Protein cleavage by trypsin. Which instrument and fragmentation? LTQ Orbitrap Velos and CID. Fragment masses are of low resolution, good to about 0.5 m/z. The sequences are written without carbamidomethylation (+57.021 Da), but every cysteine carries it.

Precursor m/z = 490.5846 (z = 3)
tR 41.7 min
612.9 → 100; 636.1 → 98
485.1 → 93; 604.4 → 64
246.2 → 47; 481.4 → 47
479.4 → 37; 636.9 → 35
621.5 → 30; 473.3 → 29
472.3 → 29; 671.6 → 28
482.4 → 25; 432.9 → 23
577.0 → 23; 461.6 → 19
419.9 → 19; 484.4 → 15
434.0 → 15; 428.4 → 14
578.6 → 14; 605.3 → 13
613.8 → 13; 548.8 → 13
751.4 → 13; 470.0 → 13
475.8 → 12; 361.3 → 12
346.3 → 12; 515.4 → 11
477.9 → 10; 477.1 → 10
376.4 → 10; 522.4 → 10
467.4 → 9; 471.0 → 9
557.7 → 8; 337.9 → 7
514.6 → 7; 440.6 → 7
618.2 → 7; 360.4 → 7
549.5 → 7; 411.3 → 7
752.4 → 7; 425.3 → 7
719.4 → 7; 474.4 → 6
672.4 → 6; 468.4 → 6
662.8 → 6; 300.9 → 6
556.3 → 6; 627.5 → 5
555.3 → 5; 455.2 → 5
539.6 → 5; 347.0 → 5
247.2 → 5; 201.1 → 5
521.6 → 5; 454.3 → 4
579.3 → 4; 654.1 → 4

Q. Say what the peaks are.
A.
* 618.2 = y5
* 578.6 = y9^2
* 636.1 = y10^2
* 428.4 = b4
* 548.8 = b9^2
* 472.3 = y4-NH3
* 411.3 = b4-NH3

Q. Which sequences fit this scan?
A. AKDIYFNEDARK
ID confidence: 0.95

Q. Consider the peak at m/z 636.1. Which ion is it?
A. At m/z 636.1: y10^2, corresponding to the last 10 residues (DIYFNEDARK), charge 2+.

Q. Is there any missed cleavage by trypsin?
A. Yes: after K2 and R11 (2 in all).

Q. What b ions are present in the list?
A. b4 and b9.

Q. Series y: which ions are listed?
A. y5, y9 and y10.